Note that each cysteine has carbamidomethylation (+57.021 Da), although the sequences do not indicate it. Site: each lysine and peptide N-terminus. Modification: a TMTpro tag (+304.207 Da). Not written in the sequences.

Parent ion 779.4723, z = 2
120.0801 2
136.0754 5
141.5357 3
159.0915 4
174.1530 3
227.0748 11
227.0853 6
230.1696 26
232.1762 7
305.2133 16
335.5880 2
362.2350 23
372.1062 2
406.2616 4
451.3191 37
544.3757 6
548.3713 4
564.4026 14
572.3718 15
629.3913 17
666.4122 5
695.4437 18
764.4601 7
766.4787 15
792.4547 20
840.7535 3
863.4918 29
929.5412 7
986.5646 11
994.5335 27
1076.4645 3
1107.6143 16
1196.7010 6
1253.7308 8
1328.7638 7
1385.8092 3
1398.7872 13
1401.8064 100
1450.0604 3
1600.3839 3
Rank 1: GPLGYAMIK - 99%
Modified residues: only the fixed ones
Molecular formula: C60[13C]14H122N12[15N]4O17S
Calculated monoisotopic mass: 1556.9246 Da
Mass error: +3.5 ppm
Explained intensity: 57%
Backbone bonds with an ion: 7 of 8
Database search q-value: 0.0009
Order not shown by the fragments: P2-L3
Fragment annotation: y1 at 451.3191 | b6 at 863.4918 | b7 at 994.5335 | b1 at 362.2350 | b5 at 792.4547 | y3 at 695.4437 | b4 at 629.3913 | whole tag at 305.2133 | b8 at 1107.6143 | b3 at 572.3718 | y4 at 766.4787 | y2 at 564.4026 | y6 at 986.5646 | y5 at 929.5412 | a5 at 764.4601 | y8 at 1196.7010 | a3 at 544.3757 | imm(Y) at 136.0754

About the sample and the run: For digestion, trypsin was used. Acquired on Orbitrap Exploris 480. Fragment m/z values are singly charged equivalents where a charge could be assigned, and as recorded otherwise.